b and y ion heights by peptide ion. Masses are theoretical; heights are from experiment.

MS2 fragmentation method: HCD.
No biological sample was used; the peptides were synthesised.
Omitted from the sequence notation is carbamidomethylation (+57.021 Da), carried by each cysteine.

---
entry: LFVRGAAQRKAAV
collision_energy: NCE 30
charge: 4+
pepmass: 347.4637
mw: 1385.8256
moz: [118.086, 189.123, 260.160, 261.160, 272.682, 343.209, 372.230, 376.232, 376.565, 388.255, 422.245, 425.254, 436.259, 500.296, 514.310, 563.844, 564.343, 573.351, 644.388, 672.415, 743.452, 871.511]
y: [422, 174, 6, 30, 7, 82, 20, 425, 204, 22, 18, 1000, 56, 25, 314, 104, 78, 16, 9, 35, 21, 19]
ann: ["y1", "y2", "y3", "b2", "y5²⁺", "y10³⁺", "y7²⁺", "y11³⁺", "b10³⁺", "y4", "b8²⁺", "y12³⁺", "y9²⁺", "b9²⁺", "y10²⁺", "y11²⁺", "b10²⁺", "b5", "b6", "y6", "y7", "y9"]

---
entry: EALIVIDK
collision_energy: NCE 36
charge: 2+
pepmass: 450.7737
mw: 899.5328
moz: [147.113, 201.087, 262.140, 294.192, 314.171, 375.224, 427.255, 474.292, 587.376, 700.460, 771.497]
y: [348, 186, 1000, 6, 41, 505, 9, 530, 187, 70, 17]
ann: ["y1", "b2", "y2", "y5²⁺", "b3", "y3", "b4", "y4", "y5", "y6", "y7"]

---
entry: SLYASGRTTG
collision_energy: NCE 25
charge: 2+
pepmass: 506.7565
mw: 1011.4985
moz: [177.087, 201.123, 278.135, 289.648, 325.167, 364.187, 406.698, 418.717, 434.236, 435.224, 463.241, 469.241, 491.257, 522.256, 578.289, 649.326, 735.378, 812.390, 836.426, 925.474]
y: [18, 463, 8, 6, 4, 304, 458, 3, 13, 87, 17, 9, 229, 23, 790, 843, 14, 1000, 21, 4]
ann: ["y2", "b2", "y3", "y6²⁺", "y7²⁺", "b3", "y8²⁺", "b8²⁺", "y4", "b4", "y9²⁺", "b9²⁺", "y5", "b5", "y6", "y7", "b7", "y8", "b8", "y9"]

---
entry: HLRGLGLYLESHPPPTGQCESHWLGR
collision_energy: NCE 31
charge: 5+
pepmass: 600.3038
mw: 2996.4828
moz: [175.119, 204.129, 232.140, 251.150, 289.182, 317.693, 334.685, 345.224, 374.235, 378.201, 455.767, 459.586, 476.554, 491.937, 508.905, 512.309, 522.738, 531.304, 541.256, 576.830, 586.767, 586.943, 590.321, 609.328, 615.953, 620.346, 634.378, 658.967, 665.802, 668.363, 688.875, 696.662, 714.328, 737.402, 747.462, 751.016, 755.395, 762.854, 811.381, 884.437, 910.526, 977.518, 1044.468, 1044.489, 1152.652, 1239.684, 1427.648]
y: [61, 18, 52, 33, 20, 37, 66, 133, 107, 107, 221, 227, 102, 55, 570, 197, 28, 248, 1000, 318, 33, 28, 41, 22, 53, 304, 51, 36, 68, 93, 317, 112, 410, 36, 135, 63, 117, 702, 467, 46, 77, 39, 48, 48, 48, 112, 22]
ann: ["y1", "b3²⁺", "y2", "b2", "b5²⁺", "b6²⁺", "y5²⁺", "y3", "b7²⁺", "y6²⁺", "b8²⁺", "b12³⁺", "y12³⁺", "b13³⁺", "y13³⁺", "b9²⁺", "y8²⁺", "y4", "y14³⁺", "b10²⁺", "y9²⁺", "y15³⁺", "b16³⁺", "b17³⁺", "y16³⁺", "b11²⁺", "b6", "y17³⁺", "y11²⁺", "y5", "b12²⁺", "y18³⁺", "y12²⁺", "b13²⁺", "b7", "y19³⁺", "y6", "y13²⁺", "y14²⁺", "y7", "b8", "b18²⁺", "y8", "y18²⁺", "b10", "b11", "y12"]

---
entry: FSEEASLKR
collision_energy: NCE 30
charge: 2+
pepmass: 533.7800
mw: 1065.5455
moz: [175.119, 235.108, 287.687, 303.214, 352.208, 364.150, 416.298, 416.730, 460.246, 493.193, 503.330, 564.230, 574.367, 703.410, 832.452, 919.484]
y: [255, 378, 34, 99, 97, 85, 115, 319, 977, 69, 467, 12, 749, 817, 1000, 716]
ann: ["y1", "b2", "y5²⁺", "y2", "y6²⁺", "b3", "y3", "y7²⁺", "y8²⁺", "b4", "y4", "b5", "y5", "y6", "y7", "y8"]

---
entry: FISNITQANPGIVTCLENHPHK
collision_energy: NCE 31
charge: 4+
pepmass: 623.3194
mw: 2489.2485
moz: [147.113, 261.160, 284.172, 348.192, 381.224, 437.730, 462.235, 501.258, 517.745, 518.283, 568.269, 575.319, 617.803, 632.326, 639.320, 674.346, 676.366, 702.856, 751.383, 761.369, 804.425, 808.404, 843.923, 874.453, 875.462, 907.952, 958.476, 989.505, 1034.484, 1135.531, 1234.600]
y: [95, 187, 34, 26, 178, 36, 110, 362, 39, 57, 141, 171, 159, 73, 19, 99, 50, 152, 1000, 118, 82, 108, 137, 80, 96, 38, 46, 40, 101, 160, 97]
ann: ["y1", "b2", "y2", "b3", "y3", "y7²⁺", "b4", "y13³⁺", "y8²⁺", "y4", "y9²⁺", "b5", "y10²⁺", "y5", "y17³⁺", "y11²⁺", "b6", "y12²⁺", "y13²⁺", "y6", "b7", "y14²⁺", "y15²⁺", "y7", "b8", "y16²⁺", "y17²⁺", "b9", "y8", "y9", "y10"]

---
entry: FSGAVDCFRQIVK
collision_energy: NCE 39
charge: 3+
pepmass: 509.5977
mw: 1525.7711
moz: [147.113, 235.108, 244.166, 246.181, 292.129, 475.766, 533.279, 582.813, 618.332, 643.425, 646.843, 690.359, 790.493, 950.524, 1065.551, 1164.619]
y: [1000, 213, 146, 413, 93, 99, 190, 207, 96, 102, 233, 209, 102, 289, 558, 91]
ann: ["y1", "b2", "y4²⁺", "y2", "b3", "y7²⁺", "y8²⁺", "y9²⁺", "y10²⁺", "y5", "y11²⁺", "y12²⁺", "y6", "y7", "y8", "y9"]

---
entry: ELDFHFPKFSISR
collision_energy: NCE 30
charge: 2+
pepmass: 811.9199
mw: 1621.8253
moz: [175.119, 358.161, 462.267, 559.809, 633.343, 642.288, 690.857, 737.430, 747.399, 789.357, 834.483, 981.552, 1118.611, 1248.605, 1265.679]
y: [104, 53, 38, 156, 262, 291, 130, 50, 48, 219, 1000, 475, 130, 47, 53]
ann: ["y1", "b3", "y4", "y9²⁺", "y10²⁺", "b5", "y11²⁺", "y6", "y12²⁺", "b6", "y7", "y8", "y9", "b10", "y10"]

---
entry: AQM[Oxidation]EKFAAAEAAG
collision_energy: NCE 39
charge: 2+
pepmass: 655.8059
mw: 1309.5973
moz: [147.076, 200.103, 218.114, 347.138, 376.176, 411.694, 418.193, 447.213, 476.181, 482.731, 489.230, 604.276, 707.336, 751.344, 822.381, 893.419, 964.456, 964.473, 1093.498]
y: [787, 1000, 178, 342, 37, 210, 29, 320, 265, 161, 43, 125, 15, 182, 323, 374, 316, 316, 86]
ann: ["y2", "b2", "y3", "b3", "b6²⁺", "b7²⁺", "y5", "b8²⁺", "b4", "b9²⁺", "y6", "b5", "y8", "b6", "b7", "b8", "b9", "y10", "b10"]

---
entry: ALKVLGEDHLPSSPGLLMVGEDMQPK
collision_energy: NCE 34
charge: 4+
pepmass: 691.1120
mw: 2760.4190
moz: [147.113, 185.128, 244.166, 313.223, 372.224, 412.292, 452.216, 501.272, 503.265, 525.376, 538.809, 538.966, 576.661, 618.292, 620.341, 653.364, 672.371, 674.367, 715.385, 722.893, 747.334, 751.404, 804.356, 807.946, 826.467, 864.488, 903.424, 930.008, 963.526, 1034.464, 1076.610, 1090.522, 1147.549, 1347.727]
y: [107, 67, 549, 45, 52, 146, 65, 19, 155, 86, 51, 14, 25, 127, 16, 21, 45, 140, 20, 16, 138, 720, 1000, 678, 23, 342, 438, 78, 39, 176, 141, 55, 36, 42]
ann: ["y1", "b2", "y2", "b3", "y3", "b4", "y8²⁺", "b15³⁺", "y4", "b5", "b10²⁺", "b16³⁺", "b17³⁺", "y5", "b18³⁺", "b19³⁺", "b20³⁺", "b13²⁺", "b21³⁺", "b14²⁺", "y6", "b15²⁺", "y7", "b16²⁺", "b8", "b17²⁺", "y8", "b18²⁺", "b9", "y9", "b10", "y20²⁺", "y10", "b13"]

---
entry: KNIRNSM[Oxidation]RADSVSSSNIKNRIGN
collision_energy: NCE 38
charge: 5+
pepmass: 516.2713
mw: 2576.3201
moz: [133.061, 190.082, 243.145, 351.206, 356.229, 401.540, 407.748, 430.551, 459.267, 464.770, 508.286, 508.775, 544.293, 551.802, 573.303, 573.310, 595.318, 601.807, 645.323, 694.857, 701.405, 738.373, 741.373, 781.889, 814.489, 825.405, 882.426, 928.532]
y: [366, 26, 28, 186, 35, 65, 84, 31, 168, 49, 89, 25, 28, 82, 1000, 1000, 220, 125, 115, 78, 913, 84, 77, 50, 125, 58, 50, 43]
ann: ["y1", "y2", "b2", "y6²⁺", "b3", "b10³⁺", "y7²⁺", "b11³⁺", "y4", "y8²⁺", "y9²⁺", "b8²⁺", "b9²⁺", "y10²⁺", "y16³⁺", "y5", "y11²⁺", "b10²⁺", "b11²⁺", "b12²⁺", "y6", "b13²⁺", "y20³⁺", "b14²⁺", "y7", "b15²⁺", "b16²⁺", "y8"]

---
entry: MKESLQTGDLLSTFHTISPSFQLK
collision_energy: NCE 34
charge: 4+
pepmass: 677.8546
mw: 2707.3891
moz: [147.113, 260.143, 260.197, 268.166, 359.184, 360.208, 388.255, 389.185, 403.724, 409.707, 476.217, 495.732, 535.324, 552.274, 579.319, 589.301, 597.298, 622.356, 652.332, 652.854, 703.377, 707.372, 717.360, 719.409, 725.365, 746.893, 774.388, 803.435, 806.441, 818.408, 859.977, 875.429, 917.491, 919.525, 946.002, 990.456, 996.525, 1020.572, 1060.555, 1087.544, 1103.540, 1157.631, 1304.700, 1492.779]
y: [484, 209, 474, 41, 117, 157, 168, 194, 39, 43, 127, 102, 126, 48, 460, 355, 42, 110, 62, 103, 177, 51, 260, 919, 43, 930, 170, 682, 1000, 147, 210, 85, 174, 535, 222, 574, 239, 748, 77, 87, 182, 335, 138, 58]
ann: ["y1", "b2", "y2", "y4²⁺", "b6²⁺", "y6²⁺", "y3", "b3", "y7²⁺", "b7²⁺", "b4", "b9²⁺", "y4", "b10²⁺", "y10²⁺", "b5", "b16³⁺", "y5", "b12²⁺", "y11²⁺", "y12²⁺", "y19³⁺", "b6", "y6", "b20³⁺", "y13²⁺", "b21³⁺", "y14²⁺", "y7", "b7", "y15²⁺", "b8", "y16²⁺", "y8", "y17²⁺", "b9", "y18²⁺", "y9", "y19²⁺", "b20²⁺", "b10", "y10", "y11", "y13"]